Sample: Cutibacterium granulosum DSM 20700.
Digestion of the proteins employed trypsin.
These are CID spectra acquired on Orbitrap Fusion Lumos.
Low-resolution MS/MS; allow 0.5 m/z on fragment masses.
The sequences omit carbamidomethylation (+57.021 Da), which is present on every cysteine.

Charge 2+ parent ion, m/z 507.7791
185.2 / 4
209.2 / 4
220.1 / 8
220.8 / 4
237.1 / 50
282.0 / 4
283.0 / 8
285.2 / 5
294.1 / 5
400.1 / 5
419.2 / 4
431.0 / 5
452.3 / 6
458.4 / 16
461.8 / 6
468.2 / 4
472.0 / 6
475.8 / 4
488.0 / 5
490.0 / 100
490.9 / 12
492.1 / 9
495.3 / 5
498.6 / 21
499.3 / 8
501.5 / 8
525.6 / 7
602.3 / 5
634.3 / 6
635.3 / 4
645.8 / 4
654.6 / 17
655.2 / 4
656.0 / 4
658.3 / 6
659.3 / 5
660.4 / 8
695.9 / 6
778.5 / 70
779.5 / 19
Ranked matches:
#1 VHGSALFQR | 99%
Modified residues: none
Matched intensity: 42%
Bond coverage: 5 of 8
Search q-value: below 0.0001
Observed mass: 1013.544 Da
Annotation: {"a2": 209.2, "b2": 237.1, "y2-H2O": 285.2, "b3": 294.1, "b5": 452.3, "y8(2+)": 458.4, "precursor-H2O(2+)": 498.6, "y5": 634.3, "y7": 778.5, "y7 isotope": 779.5}